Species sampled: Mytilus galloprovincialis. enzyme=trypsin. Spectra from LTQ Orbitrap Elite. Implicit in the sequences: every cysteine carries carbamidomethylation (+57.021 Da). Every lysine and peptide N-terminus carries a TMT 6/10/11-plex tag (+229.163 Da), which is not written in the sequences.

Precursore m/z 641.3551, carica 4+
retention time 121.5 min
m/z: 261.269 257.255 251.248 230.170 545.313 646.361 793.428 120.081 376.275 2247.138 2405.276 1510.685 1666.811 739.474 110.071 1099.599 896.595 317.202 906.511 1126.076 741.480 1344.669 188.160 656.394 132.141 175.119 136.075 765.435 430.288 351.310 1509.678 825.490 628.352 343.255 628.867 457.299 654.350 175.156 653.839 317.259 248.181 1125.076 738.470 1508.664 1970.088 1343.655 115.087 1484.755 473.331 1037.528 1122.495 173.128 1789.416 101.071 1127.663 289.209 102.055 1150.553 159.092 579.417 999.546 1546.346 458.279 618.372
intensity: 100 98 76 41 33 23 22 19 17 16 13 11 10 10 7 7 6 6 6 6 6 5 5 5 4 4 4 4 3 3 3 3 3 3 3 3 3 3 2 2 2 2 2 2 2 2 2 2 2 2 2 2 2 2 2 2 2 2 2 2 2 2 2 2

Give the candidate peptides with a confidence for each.
SLDTFIREDTSGDYKK
Est. probability: 0.99

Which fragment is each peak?
230.170 intact tag
545.313 b(3)
646.361 b(4)
793.428 b(5)
120.081 imm F
376.275 y(1)
1666.811 b(13)
896.595 y(3)
317.202 b(1)
906.511 b(6)
136.075 imm Y
765.435 a(5)
430.288 b(2)
628.352 b(4)-H2O
628.867 y(7)^2
653.839 b(9)^2
289.209 a(1)
102.055 imm E